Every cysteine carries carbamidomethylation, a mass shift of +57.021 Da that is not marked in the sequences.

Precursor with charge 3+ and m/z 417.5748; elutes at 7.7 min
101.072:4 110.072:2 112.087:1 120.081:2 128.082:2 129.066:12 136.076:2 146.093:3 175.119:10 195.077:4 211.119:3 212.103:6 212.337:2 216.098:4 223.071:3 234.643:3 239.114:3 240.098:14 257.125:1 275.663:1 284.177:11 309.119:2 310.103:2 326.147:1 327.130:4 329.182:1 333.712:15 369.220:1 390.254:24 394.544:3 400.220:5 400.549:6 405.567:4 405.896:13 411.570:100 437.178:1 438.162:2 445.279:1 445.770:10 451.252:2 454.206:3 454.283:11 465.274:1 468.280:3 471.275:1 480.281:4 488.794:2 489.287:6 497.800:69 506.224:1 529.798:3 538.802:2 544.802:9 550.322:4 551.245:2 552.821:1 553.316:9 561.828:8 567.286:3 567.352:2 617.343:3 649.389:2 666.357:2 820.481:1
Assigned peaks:
* 175.119 = y(1) +R
* 468.280 = y(3) +HR
* 234.643 = y(3)(2+)
* 567.352 = y(4) +V
* 284.177 = y(4)(2+)
* 333.712 = y(5)(2+) +V
* 390.254 = y(6)(2+) +L
* 454.283 = y(7)(2+) +Q
* 497.800 = y(8)(2+) +S
* 561.828 = y(9)(2+) +Q
* 257.125 = b(2) +QQ
* 538.802 = b(9)(2+)
* 451.252 = y(3)-NH3
* 550.322 = y(4)-NH3
* 275.663 = y(4)-NH3(2+)
* 649.389 = y(5)-NH3
* 445.770 = y(7)-NH3(2+)
* 488.794 = y(8)-H2O(2+)
* 489.287 = y(8)-NH3(2+)
* 552.821 = y(9)-H2O(2+)
* 553.316 = y(9)-NH3(2+)
* 239.114 = b(2)-H2O
* 240.098 = b(2)-NH3
* 326.147 = b(3)-H2O
* 327.130 = b(3)-NH3
* 454.206 = b(4)-H2O
* 567.286 = b(5)-H2O
* 666.357 = b(6)-H2O
* 529.798 = b(9)-H2O(2+)
* 101.072 = a(1)
* 411.570 = p-H2O(3+)
* 216.098 = int(QS)
* 329.182 = int(SQL)
* 110.072 = imm(H)
* 112.087 = imm(R-NH3)
Candidate: QQSQLVVHRR [99%]
Modifications: none; Elemental formula: C52H91N21O15; Measured neutral mass: 1249.703 Da

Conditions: The sample under study is from Homo sapiens. The sample: strain: U2OS; material: cells; method: Q Exactive HF; fraction: F6. Peptides were produced with trypsin as the protease. The peptide ions were fragmented by HCD.